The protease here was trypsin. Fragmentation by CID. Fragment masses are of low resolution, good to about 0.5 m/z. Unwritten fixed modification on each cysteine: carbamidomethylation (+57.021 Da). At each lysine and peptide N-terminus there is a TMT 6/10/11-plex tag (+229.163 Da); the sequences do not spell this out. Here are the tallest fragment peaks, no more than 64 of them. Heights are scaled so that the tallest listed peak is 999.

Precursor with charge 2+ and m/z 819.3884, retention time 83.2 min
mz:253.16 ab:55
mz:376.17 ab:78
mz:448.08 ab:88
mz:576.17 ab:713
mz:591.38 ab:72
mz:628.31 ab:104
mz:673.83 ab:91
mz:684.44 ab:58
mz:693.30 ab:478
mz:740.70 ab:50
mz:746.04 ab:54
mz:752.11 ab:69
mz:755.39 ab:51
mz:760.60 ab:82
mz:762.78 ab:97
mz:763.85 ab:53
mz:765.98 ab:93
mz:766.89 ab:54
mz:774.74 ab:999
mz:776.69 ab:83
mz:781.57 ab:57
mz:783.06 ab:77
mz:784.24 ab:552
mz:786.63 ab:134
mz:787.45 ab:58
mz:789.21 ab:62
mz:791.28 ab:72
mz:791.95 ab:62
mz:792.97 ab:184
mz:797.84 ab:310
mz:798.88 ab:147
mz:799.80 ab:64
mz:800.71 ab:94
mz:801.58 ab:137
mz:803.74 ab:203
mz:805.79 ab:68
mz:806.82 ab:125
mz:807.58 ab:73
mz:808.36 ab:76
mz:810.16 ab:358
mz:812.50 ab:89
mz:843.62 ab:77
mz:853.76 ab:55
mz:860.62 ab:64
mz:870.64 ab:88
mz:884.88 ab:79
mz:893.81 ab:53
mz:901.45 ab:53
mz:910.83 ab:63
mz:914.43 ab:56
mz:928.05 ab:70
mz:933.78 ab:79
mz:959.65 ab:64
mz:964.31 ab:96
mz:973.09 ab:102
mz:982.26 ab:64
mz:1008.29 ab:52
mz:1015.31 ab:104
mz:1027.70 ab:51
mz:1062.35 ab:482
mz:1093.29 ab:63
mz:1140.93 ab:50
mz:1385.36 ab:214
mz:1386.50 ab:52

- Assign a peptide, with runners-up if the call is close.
  FAQPGSFEYEYA - firm, 99%

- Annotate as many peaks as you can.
  253.16: y2
448.08: b2
576.17: b3
673.83: y5
789.21: a6
810.16: p-H2O^2
964.31: b7
1062.35: y9
1093.29: b8
1385.36: b10
1386.50: b10+i

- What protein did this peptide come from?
  Non-POU domain-containing octamer-binding protein (Nono, Q99K48), residues 259 to 270.